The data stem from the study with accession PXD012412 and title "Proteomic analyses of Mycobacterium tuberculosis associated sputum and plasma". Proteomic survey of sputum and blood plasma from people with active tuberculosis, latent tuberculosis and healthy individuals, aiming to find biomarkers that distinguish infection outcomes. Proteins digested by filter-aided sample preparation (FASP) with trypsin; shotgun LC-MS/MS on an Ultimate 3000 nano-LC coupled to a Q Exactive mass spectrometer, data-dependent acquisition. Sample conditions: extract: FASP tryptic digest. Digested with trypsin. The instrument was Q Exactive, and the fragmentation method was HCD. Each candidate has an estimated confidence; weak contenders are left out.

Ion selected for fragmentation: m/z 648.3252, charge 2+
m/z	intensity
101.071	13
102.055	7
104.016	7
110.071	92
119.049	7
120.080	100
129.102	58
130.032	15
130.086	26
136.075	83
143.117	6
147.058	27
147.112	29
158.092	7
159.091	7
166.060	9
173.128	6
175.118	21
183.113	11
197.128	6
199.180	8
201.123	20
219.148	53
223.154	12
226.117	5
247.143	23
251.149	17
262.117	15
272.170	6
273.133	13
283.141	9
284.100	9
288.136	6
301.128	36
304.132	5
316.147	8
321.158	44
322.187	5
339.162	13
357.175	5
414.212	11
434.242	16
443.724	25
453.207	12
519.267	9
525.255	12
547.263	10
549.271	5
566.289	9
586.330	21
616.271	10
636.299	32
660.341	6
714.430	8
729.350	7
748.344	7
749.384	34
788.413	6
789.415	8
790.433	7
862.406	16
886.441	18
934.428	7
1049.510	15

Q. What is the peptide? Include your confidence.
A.
1. FVYHLSDLC(+71.04)K 90%

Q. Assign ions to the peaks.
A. 120.080 = F immonium, 110.071 = H immonium, 136.075 = Y immonium, 129.102 = y1-18, 219.148 = a2, 321.158 = y2, 301.128 = YH internal, 749.384 = y6, 636.299 = y5, 147.112 = y1, 130.086 = y1-17, 443.724 = y7^2, 247.143 = b2, 201.123 = LS internal, 886.441 = y7, 251.149 = HL internal, 862.406 = b7, 434.242 = y3, 1049.510 = y8, 273.133 = YH-28 internal, 223.154 = HL-28 internal, 453.207 = HLSD internal, 525.255 = y8^2, 414.212 = YHL internal, 183.113 = LS-18 internal, 547.263 = b4, 519.267 = a4, 316.147 = LSD internal, 288.136 = LC(+71.04) internal, 660.341 = b5, 173.128 = LS-28 internal, 304.132 = y2-17, 549.271 = y4

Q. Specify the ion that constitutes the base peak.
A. m/z 120.080: F immonium, the immonium ion of phenylalanine.

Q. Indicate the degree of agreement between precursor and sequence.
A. The m/z should be 648.3263 in theory, so the error is -1.7 ppm.

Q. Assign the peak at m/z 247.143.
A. The ion at m/z 247.143 is b2, corresponding to the first 2 residues (FV), charge 1+.

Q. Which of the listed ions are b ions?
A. b2, b4, b5 and b7.